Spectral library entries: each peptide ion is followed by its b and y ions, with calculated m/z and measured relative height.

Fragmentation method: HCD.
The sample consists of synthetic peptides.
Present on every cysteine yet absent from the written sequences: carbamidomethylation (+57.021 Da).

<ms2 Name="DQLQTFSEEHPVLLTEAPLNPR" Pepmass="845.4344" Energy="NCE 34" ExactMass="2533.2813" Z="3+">
<peak_mz>1319.7682 244.0928 596.3515 897.4789 667.3886 1010.5629 175.1190 1123.6470 1025.5338 357.1768 796.4312 272.1717 1456.8270 1222.7155 1146.1051 975.0100 728.9172 901.4758 1089.5631 608.2675 1585.8696 586.2831 386.2146 660.3877 298.6794 1801.9443 485.2354 499.2987 857.9598 1411.6488 1215.5277 706.3281</peak_mz>
<height>1.000 0.993 0.297 0.292 0.245 0.221 0.195 0.195 0.193 0.169 0.140 0.137 0.102 0.095 0.085 0.076 0.068 0.068 0.057 0.054 0.033 0.031 0.025 0.025 0.024 0.016 0.016 0.015 0.014 0.012 0.010 0.010</height>
<ion>"y12" "b2" "y5" "y8" "y6" "y9" "y1" "y10" "y18^2" "b3" "y7" "y2" "y13" "y11" "y20^2" "y17^2" "y13^2" "y16^2" "y19^2" "b10^2" "y14" "b5" "y3" "y12^2" "y5^2" "y16" "b4" "y4" "y15^2" "b12" "b10" "b12^2"</ion>
</ms2>

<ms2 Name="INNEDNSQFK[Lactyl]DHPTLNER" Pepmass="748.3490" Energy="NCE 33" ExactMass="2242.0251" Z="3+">
<peak_mz>729.3890 866.4479 175.1190 886.9136 228.1343 772.3786 981.4749 1181.5909 664.8333 1328.6593 418.2045 1008.4563 951.4348 829.4001 342.1772 632.3362 531.2885 728.8626 304.1616 471.2198 433.7276 365.1981</peak_mz>
<height>1.000 0.471 0.393 0.329 0.273 0.268 0.250 0.209 0.198 0.188 0.153 0.153 0.153 0.124 0.089 0.082 0.080 0.066 0.048 0.047 0.043 0.041</height>
<ion>"y6" "y7" "y1" "y14^2" "b2" "y12^2" "y8" "y9" "y10^2" "y10" "y3" "y16^2" "y15^2" "y13^2" "b3" "y5" "y4" "y11^2" "y2" "b4" "y7^2" "y6^2"</ion>
</ms2>

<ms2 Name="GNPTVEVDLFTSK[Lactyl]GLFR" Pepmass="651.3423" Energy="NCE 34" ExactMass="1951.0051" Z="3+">
<peak_mz>880.4887 492.2929 779.4410 1027.5571 692.4090 175.1190 322.1874 172.0717 1255.6681 435.2714 1140.6411 346.7081 812.3785 1354.7366 598.2831 440.7480 925.4625 390.2242 1483.7792 469.2405 370.1721 697.3515 1582.8475 1072.5310 269.1244 1683.8953 514.2822</peak_mz>
<height>1.000 0.846 0.764 0.399 0.376 0.254 0.241 0.160 0.132 0.092 0.084 0.063 0.058 0.055 0.054 0.051 0.050 0.049 0.047 0.044 0.037 0.031 0.023 0.013 0.011 0.009 0.008</height>
<ion>"y7" "y4" "y6" "y8" "y5" "y1" "y2" "b2" "y10" "y3" "y9" "y5^2" "b8" "y11" "b6" "y7^2" "b9" "y6^2" "y12" "b5" "b4" "b7" "y13" "b10" "b3" "y14" "y8^2"</ion>
</ms2>

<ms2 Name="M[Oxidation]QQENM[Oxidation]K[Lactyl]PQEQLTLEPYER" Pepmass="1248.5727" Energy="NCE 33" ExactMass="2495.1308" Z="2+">
<peak_mz>564.2776 1502.7485 175.1190 693.3203 907.4520 276.1013 404.1598 806.4043 1277.6372 1020.5360 1148.5946 794.2808 1702.8646 994.3969</peak_mz>
<height>1.000 0.680 0.394 0.320 0.219 0.159 0.143 0.127 0.093 0.088 0.079 0.077 0.070 0.066</height>
<ion>"y4" "y12" "y1" "y5" "y7" "b2" "b3" "y6" "y10" "y8" "y9" "b6" "y13" "b7"</ion>
</ms2>

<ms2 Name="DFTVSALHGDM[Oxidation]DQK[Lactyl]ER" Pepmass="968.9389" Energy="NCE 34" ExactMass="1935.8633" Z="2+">
<peak_mz>632.3362 263.1026 364.1503 175.1190 747.3632 504.2776 304.1616 463.2187 621.2878 881.8831 550.2507</peak_mz>
<height>1.000 0.685 0.676 0.650 0.147 0.106 0.102 0.091 0.078 0.046 0.026</height>
<ion>"y4" "b2" "b3" "y1" "y5" "y3" "y2" "b4" "b6" "b15^2" "b5"</ion>
</ms2>

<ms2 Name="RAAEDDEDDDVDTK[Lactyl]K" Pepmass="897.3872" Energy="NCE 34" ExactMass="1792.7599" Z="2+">
<peak_mz>1132.4025 1346.4979 347.2289 448.2766 658.2791 543.2521 1447.5455 902.3486 1017.3755 147.1128 563.3035 662.3719 1231.4709 787.3217 428.2252 1647.6616 777.3989 1136.4954 892.4258 1251.5223 566.7049 228.1455 299.1826 1007.4528 1366.5492 509.1914 1495.5918 1637.6660 451.6779 1566.6289 673.7526 724.2764 394.1645</peak_mz>
<height>1.000 0.805 0.710 0.557 0.406 0.390 0.355 0.333 0.331 0.286 0.263 0.209 0.191 0.142 0.133 0.105 0.094 0.084 0.079 0.067 0.053 0.040 0.038 0.027 0.023 0.021 0.015 0.015 0.014 0.014 0.010 0.008 0.006</height>
<ion>"b10" "b12" "y2" "y3" "b6" "b5" "b13" "b8" "b9" "y1" "y4" "y5" "b11" "b7" "b4" "b14" "y6" "y9" "y7" "y10" "b10^2" "b2" "b3" "y8" "y11" "b9^2" "y12" "y14" "b8^2" "y13" "b12^2" "b13^2" "b7^2"</ion>
</ms2>

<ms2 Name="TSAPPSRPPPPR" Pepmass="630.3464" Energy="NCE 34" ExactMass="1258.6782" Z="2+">
<peak_mz>563.3300 500.7880 175.1190 697.3628 189.0870 446.2378 536.3065 1085.5739 397.7114 903.5159 260.1241 494.7642 579.8226 1000.5687 369.2245 466.2773 794.4155 360.2192 357.1768</peak_mz>
<height>1.000 0.906 0.736 0.526 0.227 0.206 0.201 0.187 0.165 0.115 0.109 0.109 0.109 0.091 0.085 0.068 0.049 0.046 0.035</height>
<ion>"y5" "y9^2" "y1" "b7" "b2" "b9^2" "y10^2" "b11" "b8^2" "y8" "b3" "b10^2" "y11^2" "y9" "y3" "y4" "b8" "y6^2" "b4"</ion>
</ms2>

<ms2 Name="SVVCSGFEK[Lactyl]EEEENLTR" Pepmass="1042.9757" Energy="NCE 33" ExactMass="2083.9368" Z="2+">
<peak_mz>1219.5801 1348.6227 1552.7125 1639.7446 187.1077 1019.4640 890.4214 286.1761 503.2936 1495.6910 632.3362 175.1190 761.3788 276.1666 389.2507</peak_mz>
<height>1.000 0.889 0.875 0.859 0.827 0.673 0.598 0.479 0.341 0.340 0.318 0.306 0.290 0.208 0.179</height>
<ion>"y9" "y10" "y12" "y13" "b2" "y8" "y7" "b3" "y4" "y11" "y5" "y1" "y6" "y2" "y3"</ion>
</ms2>